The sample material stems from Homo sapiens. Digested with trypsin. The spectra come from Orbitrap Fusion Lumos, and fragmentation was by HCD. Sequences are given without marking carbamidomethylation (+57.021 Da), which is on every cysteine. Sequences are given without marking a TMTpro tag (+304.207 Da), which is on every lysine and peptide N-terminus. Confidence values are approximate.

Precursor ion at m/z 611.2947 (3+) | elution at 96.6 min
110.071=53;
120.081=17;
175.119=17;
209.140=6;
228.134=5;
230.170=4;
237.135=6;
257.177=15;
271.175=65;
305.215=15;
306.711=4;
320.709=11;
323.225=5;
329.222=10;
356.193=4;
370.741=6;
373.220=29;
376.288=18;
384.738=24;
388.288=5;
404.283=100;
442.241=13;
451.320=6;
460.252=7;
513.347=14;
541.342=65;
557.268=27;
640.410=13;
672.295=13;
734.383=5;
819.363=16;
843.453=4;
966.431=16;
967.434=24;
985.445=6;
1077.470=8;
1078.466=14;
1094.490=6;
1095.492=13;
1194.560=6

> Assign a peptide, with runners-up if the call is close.
VHVQFFDDS[Phospho]PTR
Match confidence: almost certain

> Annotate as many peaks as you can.
175.119: y1+
373.220: y3+
404.283: b1+
541.342: b2+
271.175: b2++
640.410: b3+
320.709: b3++
384.738: b4++
356.193: y3-NH3+
442.241: y4-H3PO4+
557.268: y5-H3PO4+
672.295: y6-H3PO4+
819.363: y7-H3PO4+
966.431: y8-H3PO4+
1094.490: y9-H3PO4+
376.288: a1+
513.347: a2+
209.140: int HV-CO
228.134: int VQ
237.135: int HV
110.071: imm H
120.081: imm F
305.215: tag ion